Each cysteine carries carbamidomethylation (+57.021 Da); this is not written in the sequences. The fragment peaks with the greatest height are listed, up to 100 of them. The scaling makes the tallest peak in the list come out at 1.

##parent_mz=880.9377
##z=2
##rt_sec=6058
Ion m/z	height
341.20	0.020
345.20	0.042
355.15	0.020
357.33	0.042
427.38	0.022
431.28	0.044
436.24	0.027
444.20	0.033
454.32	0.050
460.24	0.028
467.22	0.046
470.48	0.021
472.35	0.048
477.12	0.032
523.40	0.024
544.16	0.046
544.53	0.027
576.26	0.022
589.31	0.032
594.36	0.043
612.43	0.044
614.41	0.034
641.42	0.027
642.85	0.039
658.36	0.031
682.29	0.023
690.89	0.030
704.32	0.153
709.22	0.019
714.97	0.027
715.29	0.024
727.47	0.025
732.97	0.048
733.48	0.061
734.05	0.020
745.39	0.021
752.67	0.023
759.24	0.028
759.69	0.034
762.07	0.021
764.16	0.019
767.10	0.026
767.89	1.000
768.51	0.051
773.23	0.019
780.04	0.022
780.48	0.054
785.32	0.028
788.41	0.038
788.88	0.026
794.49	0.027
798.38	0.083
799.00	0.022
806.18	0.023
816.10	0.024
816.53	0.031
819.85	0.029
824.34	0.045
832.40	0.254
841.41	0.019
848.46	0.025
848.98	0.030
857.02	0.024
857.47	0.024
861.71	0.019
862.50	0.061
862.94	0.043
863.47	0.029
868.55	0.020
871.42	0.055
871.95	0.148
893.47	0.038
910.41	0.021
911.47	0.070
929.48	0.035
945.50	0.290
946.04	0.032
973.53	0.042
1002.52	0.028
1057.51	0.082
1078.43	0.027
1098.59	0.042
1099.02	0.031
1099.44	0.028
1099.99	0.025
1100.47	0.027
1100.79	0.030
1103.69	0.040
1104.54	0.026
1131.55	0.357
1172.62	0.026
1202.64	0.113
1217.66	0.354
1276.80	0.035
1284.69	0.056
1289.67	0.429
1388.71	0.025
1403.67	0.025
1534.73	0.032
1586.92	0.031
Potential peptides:
1) IASTVSAWLQDDEGLR	99%
PTMs: none | Theoretical neutral mass: 1759.8741 Da | Precursor mass error: -7.5 ppm | Matched intensity: 38% | Measured neutral mass: 1759.861 Da | Residues whose order the peaks leave open: I1-V5, D12-L15
Peak labels: 1289.67 -> y11, 1131.55 -> y9, 945.50 -> y8, 832.40 -> y7, 704.32 -> y6, 871.95 -> prec-H2O++, 1202.64 -> y10, 798.38 -> b8-H2O, 1057.51 -> b10, 911.47 -> b9-H2O, 454.32 -> b5-H2O, 472.35 -> b5, 612.43 -> b7-H2O, 929.48 -> b9, 444.20 -> a5, 589.31 -> y5, 1586.92 -> b15, 816.53 -> b8, 1172.62 -> b11, 355.15 -> b4-H2O

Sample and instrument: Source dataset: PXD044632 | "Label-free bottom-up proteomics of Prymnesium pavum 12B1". Source organism: Prymnesium parvum. Conditions of this sample: strain: 12B1; material: lyophilized cell pellet; extract: tryptic peptides (urea/SDS lysate). Enzymatic digestion was performed using trypsin. Precursors were fragmented using CID; instrument: Orbitrap Fusion. Fragment tolerance: 0.5 m/z.